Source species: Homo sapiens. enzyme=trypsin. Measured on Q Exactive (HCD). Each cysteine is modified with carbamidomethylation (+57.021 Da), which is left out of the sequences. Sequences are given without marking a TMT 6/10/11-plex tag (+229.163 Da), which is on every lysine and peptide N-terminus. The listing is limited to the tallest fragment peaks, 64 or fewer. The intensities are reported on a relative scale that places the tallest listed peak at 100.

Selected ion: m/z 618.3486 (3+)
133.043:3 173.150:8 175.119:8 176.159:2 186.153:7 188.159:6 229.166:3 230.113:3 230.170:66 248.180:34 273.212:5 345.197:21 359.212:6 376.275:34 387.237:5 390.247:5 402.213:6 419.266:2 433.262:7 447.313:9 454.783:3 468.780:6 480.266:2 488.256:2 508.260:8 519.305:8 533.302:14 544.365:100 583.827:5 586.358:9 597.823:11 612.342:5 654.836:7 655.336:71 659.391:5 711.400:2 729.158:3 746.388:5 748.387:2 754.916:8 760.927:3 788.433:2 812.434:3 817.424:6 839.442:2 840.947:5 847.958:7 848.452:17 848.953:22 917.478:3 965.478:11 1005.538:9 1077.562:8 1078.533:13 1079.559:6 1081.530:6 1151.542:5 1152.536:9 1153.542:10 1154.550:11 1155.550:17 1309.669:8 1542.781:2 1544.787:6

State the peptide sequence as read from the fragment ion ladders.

Precursor: m/z 618.3486; charge: 3+; neutral mass: 1852.024 Da.

y ions in order from the C-terminus, measured from water plus a proton (19.018):
y1 376.275: +357.257 = K(+229.16)
y2 447.313: +71.038 = A
y3 544.365: +97.052 = P
y4 659.391: +115.026 = D
y5 788.433: +129.042 = E
y6 917.478: +129.045 = E
MH+ exceeds the last y ion by 935.55, corresponding to a stretch that the mass alone does not identify

b ions read from the N-terminal end; the starting point is a proton (1.007):
b1 345.197: +344.190 = D with the terminal +229.16
b2 508.260: +163.063 = Y
b(n) 1309.669: +801.409 = a stretch that the mass alone does not identify
Spacing between the final b ion and MH+ minus water: 525.35 = a stretch that the mass alone does not identify

b 508.260 plus y 917.478 differs from the neutral mass plus two protons by 428.30 = a gap, perhaps A + K(+229.16)

Putting the steps together: DY[428.30]EEDPAK. This is not a full sequence.

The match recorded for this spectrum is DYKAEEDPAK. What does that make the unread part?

K(+229.16)A accounts for the 428.30 gap (calc. 428.295).
Its calculated mass is 1852.019 Da, and the precursor gives 1852.024.

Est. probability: 99%
Explained peaks: 376.275: y1 | 447.313: y2 | 544.365: y3 | 659.391: y4 | 788.433: y5 | 917.478: y6 | 754.916: y9^2 | 345.197: b1 | 508.260: b2 | 433.262: b3^2 | 468.780: b4^2 | 533.302: b5^2 | 597.823: b6^2 | 1309.669: b7 | 655.336: b7^2 | 480.266: a2 | 612.342: parent-18^3 | 230.170: intact tag